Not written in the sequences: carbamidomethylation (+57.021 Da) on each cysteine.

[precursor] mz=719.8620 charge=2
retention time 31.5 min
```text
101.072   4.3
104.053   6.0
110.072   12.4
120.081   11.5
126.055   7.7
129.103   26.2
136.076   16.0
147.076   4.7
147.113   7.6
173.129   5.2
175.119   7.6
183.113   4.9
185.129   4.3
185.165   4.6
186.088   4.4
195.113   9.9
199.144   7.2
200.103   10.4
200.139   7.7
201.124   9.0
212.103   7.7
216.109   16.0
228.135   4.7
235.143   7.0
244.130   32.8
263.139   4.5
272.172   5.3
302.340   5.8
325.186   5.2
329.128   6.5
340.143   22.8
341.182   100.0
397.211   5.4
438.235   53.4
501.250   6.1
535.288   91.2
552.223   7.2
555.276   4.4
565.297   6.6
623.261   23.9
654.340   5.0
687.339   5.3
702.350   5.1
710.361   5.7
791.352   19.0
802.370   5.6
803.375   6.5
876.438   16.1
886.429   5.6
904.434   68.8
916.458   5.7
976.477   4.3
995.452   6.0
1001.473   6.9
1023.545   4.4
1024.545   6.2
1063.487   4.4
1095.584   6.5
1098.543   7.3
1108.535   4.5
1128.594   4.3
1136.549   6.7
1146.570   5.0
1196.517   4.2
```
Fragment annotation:
147.076  y1 +Q
244.130  y2 +P
341.182  y3 +P
438.235  y4 +P
535.288  y5 +P
340.143  b3 +AMH
552.223  b5 +PD
623.261  b6 +A
791.352  b8 +PA
904.434  b9 +L
501.250  b10^2 +P
1098.543  b11 +P
886.429  b9-H2O
876.438  a9
185.129  internal-AL
195.113  internal-PP
565.297  internal-PDAPAL
101.072  imm Q
104.053  imm M
110.072  imm H
Likeliest peptide: AMHPDAPALPPPPQ 99%
Mods: none
Elemental formula: C65H99N17O18S
Theoretical neutral mass: 1437.7075 Da
Explained intensity: 62%
Bonds covered: 9 of 13
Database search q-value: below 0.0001
Neutral mass: 1437.709 Da

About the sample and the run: Sample source (organism): Giardia duodenalis assemblage B. Trophozoite pellets lysed in 8 M urea, reduced, alkylated, acetone precipitated, trypsin digested; 500 ng injected in triplicate on EASY-nLC 1000 C18 60 min gradient, Q Exactive HF, top-15 data-dependent acquisition. Recorded for this sample: strain: WBC6; material: trophozoites; genotype: wild type (untransfected); medium: modified TYI-S-33. The enzyme used for digestion was trypsin. The peptide ions were fragmented by HCD; the mass spectrometer was Q Exactive HF.